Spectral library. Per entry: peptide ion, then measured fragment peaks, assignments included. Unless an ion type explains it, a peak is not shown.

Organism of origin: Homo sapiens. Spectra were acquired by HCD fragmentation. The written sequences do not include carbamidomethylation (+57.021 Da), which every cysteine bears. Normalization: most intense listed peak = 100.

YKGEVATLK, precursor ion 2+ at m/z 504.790
MZ 845.5121 INT 2 (y8)
MZ 749.3816 INT 1 (b7)
MZ 717.4150 INT 55 (y7)
MZ 699.4041 INT 6 (y7-H2O)
MZ 660.3945 INT 3 (y6)
MZ 531.3511 INT 8 (y5)
MZ 432.2828 INT 5 (y4)
MZ 423.2584 INT 5 (y8²⁺)
MZ 414.7473 INT 3 (y8-NH3²⁺)
MZ 414.2754 INT 2 (y4-H2O)
MZ 361.2449 INT 9 (y3)
MZ 357.1779 INT 3 (int(GEVA))
MZ 300.1564 INT 1 (int(EVA))
MZ 292.1658 INT 8 (b2)
MZ 286.1407 INT 5 (int(GEV))
MZ 275.1395 INT 6 (b2-NH3)
MZ 272.1610 INT 1 (int(VAT))
MZ 260.1973 INT 7 (y2)
MZ 254.1507 INT 2 (int(VAT-H2O))
MZ 242.1875 INT 2 (y2-H2O)
MZ 187.0718 INT 2 (int(GE))
MZ 147.1131 INT 11 (y1)
MZ 136.0760 INT 19 (Imm-Y)
MZ 130.0866 INT 8 (y1-NH3)
MZ 129.1026 INT 100 (y1-H2O)
Confidence in the match: 0.99